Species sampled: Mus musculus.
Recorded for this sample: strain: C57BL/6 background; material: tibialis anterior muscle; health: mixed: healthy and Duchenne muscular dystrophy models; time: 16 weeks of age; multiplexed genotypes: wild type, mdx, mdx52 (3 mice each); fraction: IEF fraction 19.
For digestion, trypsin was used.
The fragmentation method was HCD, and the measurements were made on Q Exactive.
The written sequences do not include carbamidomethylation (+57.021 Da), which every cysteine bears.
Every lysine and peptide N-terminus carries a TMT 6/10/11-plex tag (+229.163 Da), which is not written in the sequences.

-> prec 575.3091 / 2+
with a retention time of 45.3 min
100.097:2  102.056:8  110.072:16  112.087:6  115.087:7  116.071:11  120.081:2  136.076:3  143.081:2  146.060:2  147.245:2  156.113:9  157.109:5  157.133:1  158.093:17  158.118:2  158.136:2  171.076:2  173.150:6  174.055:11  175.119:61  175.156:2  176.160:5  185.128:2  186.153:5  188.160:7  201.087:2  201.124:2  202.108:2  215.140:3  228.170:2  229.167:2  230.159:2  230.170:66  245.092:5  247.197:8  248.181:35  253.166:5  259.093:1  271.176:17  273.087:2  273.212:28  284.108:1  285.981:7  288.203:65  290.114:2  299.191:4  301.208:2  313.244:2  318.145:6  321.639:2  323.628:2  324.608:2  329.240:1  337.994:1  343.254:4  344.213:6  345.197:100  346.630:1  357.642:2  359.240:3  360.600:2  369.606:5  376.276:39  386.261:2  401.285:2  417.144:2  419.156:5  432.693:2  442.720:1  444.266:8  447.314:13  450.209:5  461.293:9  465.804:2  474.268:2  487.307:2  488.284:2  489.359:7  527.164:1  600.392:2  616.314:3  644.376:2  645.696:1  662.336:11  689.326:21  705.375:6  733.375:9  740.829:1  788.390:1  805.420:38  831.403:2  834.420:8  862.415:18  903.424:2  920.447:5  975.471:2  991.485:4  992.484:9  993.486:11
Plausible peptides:
* DVW(diox)AELR | probable
Calculated mass: 1148.6029 Da; Precursor mass error: +0.7 ppm; Matched intensity: 56%; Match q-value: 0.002; Protein's organism: Mus musculus; Neutral mass: 1148.604 Da; Order taken from the database: none
Interpreted peaks: b_1 345.197, whole tag 230.170, y_2 288.203, y_1 175.119, y_6 805.420, y_5-NH3 689.326, b_5 862.415, y_2-NH3 271.176, y_1-NH3 158.093, b_3 662.336, b_4 733.375, imm(E) 102.056, a_5 834.420, b_2 444.266, a_4 705.375, imm(R-NH3) 112.087, int VW(diox) 318.145, y_1-H2O 157.109, int W(diox)AE 419.156, int W(diox)A 290.114, int AE 201.087, y_4 488.284, y_6-NH3 788.390